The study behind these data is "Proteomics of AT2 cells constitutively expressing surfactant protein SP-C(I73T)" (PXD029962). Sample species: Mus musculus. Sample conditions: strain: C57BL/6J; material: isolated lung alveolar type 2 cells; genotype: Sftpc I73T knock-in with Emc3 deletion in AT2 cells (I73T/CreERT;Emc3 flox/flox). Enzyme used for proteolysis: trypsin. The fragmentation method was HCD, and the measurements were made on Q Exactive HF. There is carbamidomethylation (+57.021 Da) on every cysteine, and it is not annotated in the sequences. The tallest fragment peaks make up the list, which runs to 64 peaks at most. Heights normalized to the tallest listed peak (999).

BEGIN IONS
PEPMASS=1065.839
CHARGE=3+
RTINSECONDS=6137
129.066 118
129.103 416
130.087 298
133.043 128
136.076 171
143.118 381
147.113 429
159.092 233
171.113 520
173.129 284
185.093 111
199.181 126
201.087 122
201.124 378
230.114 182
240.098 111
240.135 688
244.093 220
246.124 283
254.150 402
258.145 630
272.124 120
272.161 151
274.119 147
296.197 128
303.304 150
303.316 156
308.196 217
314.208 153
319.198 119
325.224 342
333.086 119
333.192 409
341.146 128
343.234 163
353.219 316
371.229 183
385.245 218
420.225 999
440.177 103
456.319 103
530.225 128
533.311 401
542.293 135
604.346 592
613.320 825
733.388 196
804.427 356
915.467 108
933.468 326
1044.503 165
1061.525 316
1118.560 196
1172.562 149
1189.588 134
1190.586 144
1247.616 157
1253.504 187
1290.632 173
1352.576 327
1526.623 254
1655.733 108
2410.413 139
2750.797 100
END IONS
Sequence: VASLLETCKDQGLGDCGTTQQEAEALSWK
Confidence: 0.99
Other candidates: none
Modifications: only the fixed ones | Calculated monoisotopic mass: 3194.4860 Da | Protein match: Nesprin-2 (Syne2, Q6ZWQ0) | Protein positions: 4279-4307 | Organism: Mus musculus | Observed mass: 3194.495 Da
Interpreted peaks:
- y1+, 147.113
- y2+, 333.192
- y3+, 420.225
- y4+, 533.311
- y5+, 604.346
- y6+, 733.388
- y7+, 804.427
- y8+, 933.468
- y9+, 1061.525
- y10+, 1189.588
- y11+, 1290.632
- b2+, 171.113
- b3+, 258.145
- b4+, 371.229
- y1-H2O+, 129.103
- y1-NH3+, 130.087
- y9-NH3+, 1044.503
- y10-NH3+, 1172.562
- b3-H2O+, 240.135
- b4-H2O+, 353.219
- a2+, 143.118
- a4+, 343.234
- internal SL-CO, 173.129
- internal EA, 201.087
- internal SL, 201.124
- internal TQ, 230.114
- internal DQ, 244.093
- internal SW-CO, 246.124
- internal ASL-H2O, 254.150
- internal AEA, 272.124
- internal ASL, 272.161
- internal SW, 274.119
- internal SLL-H2O, 296.197
- internal SLL, 314.208
- internal GDC, 333.086
- internal ASLL, 385.245
- immonium C(cam), 133.043
- immonium W, 159.092
- y10+ iso1, 1190.586